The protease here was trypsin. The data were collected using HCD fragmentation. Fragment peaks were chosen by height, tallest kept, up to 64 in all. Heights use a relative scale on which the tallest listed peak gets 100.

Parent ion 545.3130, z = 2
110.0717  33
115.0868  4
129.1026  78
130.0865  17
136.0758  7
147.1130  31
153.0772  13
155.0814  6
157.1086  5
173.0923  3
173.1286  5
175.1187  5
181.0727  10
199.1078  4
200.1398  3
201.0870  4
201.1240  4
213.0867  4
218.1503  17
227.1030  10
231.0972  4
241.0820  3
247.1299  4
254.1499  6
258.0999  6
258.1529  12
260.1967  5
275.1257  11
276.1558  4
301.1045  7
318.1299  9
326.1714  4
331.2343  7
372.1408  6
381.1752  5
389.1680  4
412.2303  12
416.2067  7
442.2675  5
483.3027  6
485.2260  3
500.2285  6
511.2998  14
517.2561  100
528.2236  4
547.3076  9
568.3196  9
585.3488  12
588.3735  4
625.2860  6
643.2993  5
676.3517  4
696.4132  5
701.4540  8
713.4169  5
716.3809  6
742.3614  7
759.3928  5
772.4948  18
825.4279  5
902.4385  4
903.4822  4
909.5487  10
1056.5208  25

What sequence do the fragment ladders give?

Given a precursor m/z of 545.3130 and a charge of 2+, the neutral mass equals 1088.611 Da.

Starting from water plus a proton (19.018), the y series reads from the C-terminus:
y1 147.1130: +128.0952 = K
y2 218.1503: +71.0373 = A
y3 331.2343: +113.0840 = L/I
y ion 588.3735: +257.1392 = possibly E + K, or R + T (order not shown)
y ion 701.4540: +113.0805 = L/I
y ion 772.4948: +71.0408 = A
y ion 909.5487: +137.0539 = H
MH+ - last y ion: 180.07 = H with the terminal +43.01

b series, reading in from the N-terminus, initial value a proton (1.007):
b1 181.0727: +180.0654 = H with the terminal +43.01
b2 318.1299: +137.0572 = H
b3 389.1680: +71.0381 = A
b ion 759.3928: +370.2248 = an unresolved gap
Step from the last b ion to MH+ less water: 312.22 = tentatively R + R

The steps fix [+43.0058]-HHAL[257.1392 Da]LAK, where a mass stands for residues that they leave open. Read L as L or I.

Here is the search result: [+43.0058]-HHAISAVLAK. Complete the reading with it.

SAV weighs 257.138, for the gap of 257.1392.
Whole peptide: calculated 1088.609 Da, measured 1088.611.

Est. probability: 0.99
Annotated peaks: y1+ = 147.1130 | y2+ = 218.1503 | y3+ = 331.2343 | y6+ = 588.3735 | y7+ = 701.4540 | y8+ = 772.4948 | y9+ = 909.5487 | b1+ = 181.0727 | b2+ = 318.1299 | b3+ = 389.1680 | b7+ = 759.3928 | y1-H2O+ = 129.1026 | y1-NH3+ = 130.0865 | y2-H2O+ = 200.1398 | y2-NH3+ = 201.1240 | a1+ = 153.0772 | imm H = 110.0717